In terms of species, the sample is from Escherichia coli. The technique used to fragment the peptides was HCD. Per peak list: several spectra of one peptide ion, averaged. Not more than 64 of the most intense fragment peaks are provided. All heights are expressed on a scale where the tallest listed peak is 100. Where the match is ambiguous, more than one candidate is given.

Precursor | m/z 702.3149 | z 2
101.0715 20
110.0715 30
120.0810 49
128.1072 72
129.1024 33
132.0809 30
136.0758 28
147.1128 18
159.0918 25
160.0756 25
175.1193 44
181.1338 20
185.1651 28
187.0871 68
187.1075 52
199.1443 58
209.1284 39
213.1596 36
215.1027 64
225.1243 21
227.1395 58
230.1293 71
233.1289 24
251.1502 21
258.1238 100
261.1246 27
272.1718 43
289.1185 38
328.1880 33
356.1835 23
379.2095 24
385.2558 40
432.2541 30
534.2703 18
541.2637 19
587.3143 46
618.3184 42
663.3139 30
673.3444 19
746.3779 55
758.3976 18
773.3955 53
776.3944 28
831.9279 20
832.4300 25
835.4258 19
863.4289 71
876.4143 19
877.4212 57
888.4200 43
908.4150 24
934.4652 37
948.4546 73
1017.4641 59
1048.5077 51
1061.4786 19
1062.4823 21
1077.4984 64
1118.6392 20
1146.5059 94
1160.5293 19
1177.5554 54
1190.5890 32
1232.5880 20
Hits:
1. AWEEDWSDLPR (confidence 99%)
Molecular formula: C63H86N16O21; Intensity explained: 25%
Peak identities:
| m/z | ion |
|---|---|
| 175.1193 | y1 |
| 272.1718 | y2 |
| 385.2558 | y3 |
| 587.3143 | y5 |
| 773.3955 | y6 |
| 888.4200 | y7 |
| 1017.4641 | y8 |
| 1146.5059 | y9 |
| 258.1238 | b2 |
| 230.1293 | a2 |
| 159.0918 | imm W |